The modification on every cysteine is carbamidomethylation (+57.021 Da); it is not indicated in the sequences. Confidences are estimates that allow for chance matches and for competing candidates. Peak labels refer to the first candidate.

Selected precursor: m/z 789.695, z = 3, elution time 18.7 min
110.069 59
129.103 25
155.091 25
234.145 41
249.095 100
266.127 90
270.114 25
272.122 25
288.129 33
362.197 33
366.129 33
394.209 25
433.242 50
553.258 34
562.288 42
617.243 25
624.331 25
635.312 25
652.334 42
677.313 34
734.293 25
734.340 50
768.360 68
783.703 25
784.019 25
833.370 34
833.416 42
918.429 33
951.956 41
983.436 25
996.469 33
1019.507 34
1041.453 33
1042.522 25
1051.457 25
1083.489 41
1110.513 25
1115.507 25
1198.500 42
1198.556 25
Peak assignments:
- 234.145: y(2) +SK
- 362.197: y(3) +Q
- 433.242: y(4) +A
- 562.288: y(5) +E
- 677.313: y(6) +D
- 734.340: y(7) +G
- 833.416: y(8) +V
- 996.469: y(9) +Y
- 1083.489: y(10) +S
- 1198.500: y(11) +D
- 1115.507: y(21)++
- 266.127: b(2) +HQ
- 553.258: b(5) +GVM
- 652.334: b(6) +V
- 1041.453: b(10)
- 129.103: y(1)-H2O
- 249.095: b(2)-NH3
- 624.331: a(6)
- 768.360: prec-CH4SO+++
- 783.703: prec-H2O+++
- 784.019: prec-NH3+++
- 366.129: internal DSY
- 110.069: imm(H)
Top hit: HQGVMVGM(ox)GQKDSYVGDEAQSK (high)
PTMs: oxidation on M8
Theoretical neutral mass: 2366.0631 Da
Intensity explained: 68%
Cleavages seen: 15 of 21
Order taken from the database: G3-M5, G7-Q10, S21-K22

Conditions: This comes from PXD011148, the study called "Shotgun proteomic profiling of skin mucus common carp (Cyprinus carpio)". Organism of origin: Cyprinus carpio. Recorded for this sample: material: skin mucus; treatment: Ichthyophthirius multifiliis exposure by cohabitation; time: 1 day post-exposure; group: exposed 1 day. Digestion of the proteins employed trypsin. Acquired on TripleTOF 5600.